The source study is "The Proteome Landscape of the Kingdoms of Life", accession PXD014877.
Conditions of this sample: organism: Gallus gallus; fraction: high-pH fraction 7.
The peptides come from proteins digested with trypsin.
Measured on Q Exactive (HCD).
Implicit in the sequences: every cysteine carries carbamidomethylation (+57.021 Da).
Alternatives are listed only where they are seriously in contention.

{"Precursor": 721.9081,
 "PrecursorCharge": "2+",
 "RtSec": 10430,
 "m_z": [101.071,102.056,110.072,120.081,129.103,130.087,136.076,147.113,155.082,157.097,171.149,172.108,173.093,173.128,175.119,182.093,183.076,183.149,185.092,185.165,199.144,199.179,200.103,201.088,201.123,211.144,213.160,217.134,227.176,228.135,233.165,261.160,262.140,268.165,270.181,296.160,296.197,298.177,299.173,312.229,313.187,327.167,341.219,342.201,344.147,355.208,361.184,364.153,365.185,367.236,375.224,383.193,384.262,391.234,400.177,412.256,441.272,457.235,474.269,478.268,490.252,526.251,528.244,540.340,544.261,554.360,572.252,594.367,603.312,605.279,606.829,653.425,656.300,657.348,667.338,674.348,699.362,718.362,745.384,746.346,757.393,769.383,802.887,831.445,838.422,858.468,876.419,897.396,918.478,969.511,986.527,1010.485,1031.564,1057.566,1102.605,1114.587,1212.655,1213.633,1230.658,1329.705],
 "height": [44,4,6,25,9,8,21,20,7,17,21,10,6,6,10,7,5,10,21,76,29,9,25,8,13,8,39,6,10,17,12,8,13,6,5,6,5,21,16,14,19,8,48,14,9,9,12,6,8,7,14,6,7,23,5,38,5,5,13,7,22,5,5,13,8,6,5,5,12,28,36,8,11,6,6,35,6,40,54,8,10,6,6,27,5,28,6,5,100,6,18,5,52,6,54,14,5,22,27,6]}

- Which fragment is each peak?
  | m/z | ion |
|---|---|
| 918.478 | y8 |
| 185.165 | a2 |
| 1102.605 | y10 |
| 1031.564 | y9 |
| 341.219 | b3 |
| 101.071 | immonium Q |
| 718.362 | y6 |
| 213.160 | b2 |
| 412.256 | b4 |
| 606.829 | y11-H2O 2+ |
| 605.279 | y5 |
| 831.445 | y7 |
| 1230.658 | y11 |
| 200.103 | internal-QA |
| 1213.633 | y11-NH3 |
| 490.252 | y4 |
| 147.113 | y1 |
| 313.187 | internal-QAI |
| 228.135 | internal-VQ |
| 299.173 | internal-VQA |
| 342.201 | internal-LLD |
| 375.224 | y3 |
| 262.140 | y2 |
| 201.123 | internal-IS |
| 227.176 | internal-LL |
| 172.108 | internal-QA-CO |
| 199.179 | internal-LL-CO |
| 129.103 | y1-H2O |
| 344.147 | internal-LDD |
| 130.087 | y1-NH3 |
| 384.262 | a4 |
| 173.128 | internal-IS-CO |
| 594.367 | b6-H2O |
| 1212.655 | y11-H2O |

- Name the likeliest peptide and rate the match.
  IVQAISLLDDLDK, almost certain